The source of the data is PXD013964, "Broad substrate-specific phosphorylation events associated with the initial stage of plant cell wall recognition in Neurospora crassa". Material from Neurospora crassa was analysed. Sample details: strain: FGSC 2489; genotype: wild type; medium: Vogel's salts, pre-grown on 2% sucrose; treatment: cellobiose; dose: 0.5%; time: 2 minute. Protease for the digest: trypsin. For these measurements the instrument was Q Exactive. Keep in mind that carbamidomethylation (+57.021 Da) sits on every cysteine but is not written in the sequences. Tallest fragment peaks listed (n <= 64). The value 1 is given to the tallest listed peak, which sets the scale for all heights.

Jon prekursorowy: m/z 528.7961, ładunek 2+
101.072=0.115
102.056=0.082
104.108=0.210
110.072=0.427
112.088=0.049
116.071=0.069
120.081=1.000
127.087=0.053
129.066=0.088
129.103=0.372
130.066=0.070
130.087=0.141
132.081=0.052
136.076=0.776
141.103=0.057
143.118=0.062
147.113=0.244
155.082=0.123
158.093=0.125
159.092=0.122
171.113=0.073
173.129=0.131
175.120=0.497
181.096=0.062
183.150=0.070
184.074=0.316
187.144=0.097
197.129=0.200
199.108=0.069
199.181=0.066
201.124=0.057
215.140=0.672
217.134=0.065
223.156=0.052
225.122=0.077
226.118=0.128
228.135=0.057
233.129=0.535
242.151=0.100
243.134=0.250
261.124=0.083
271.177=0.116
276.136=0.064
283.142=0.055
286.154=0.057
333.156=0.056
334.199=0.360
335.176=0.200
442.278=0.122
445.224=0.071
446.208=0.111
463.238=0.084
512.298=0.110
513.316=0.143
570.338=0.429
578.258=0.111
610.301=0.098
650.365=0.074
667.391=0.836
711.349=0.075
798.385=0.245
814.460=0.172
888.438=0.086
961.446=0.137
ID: EIFPGAGPIR
Confidence: very strong, 99%
Formula: C49H77N13O13; Monoisotopic mass: 1055.5764 Da; Precursor error: +1.2 ppm; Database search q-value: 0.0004; Protein: RNA binding protein Jsn1 (NCU06199, Q7SBC4); Residues: 502-511; Precursor neutral mass: 1055.578 Da; Stretches of unproven order: E1-I2, G7-I9
Assignments: 101.07: internal GA-28, 102.06: a1, 112.09: R-17 immonium, 120.08: F immonium, 127.09: internal PG-28, 129.07: internal GA, 155.08: internal PG, 158.09: y1-17, 175.12: y1, 215.14: a2, 225.12: b2-18, 226.12: internal PGA, 243.13: b2, 271.18: y2-17, 283.14: internal PGAG, 334.20: y7(2+), 442.28: y4, 513.32: y5, 570.34: y6, 650.37: y7-17, 667.39: y7, 814.46: y8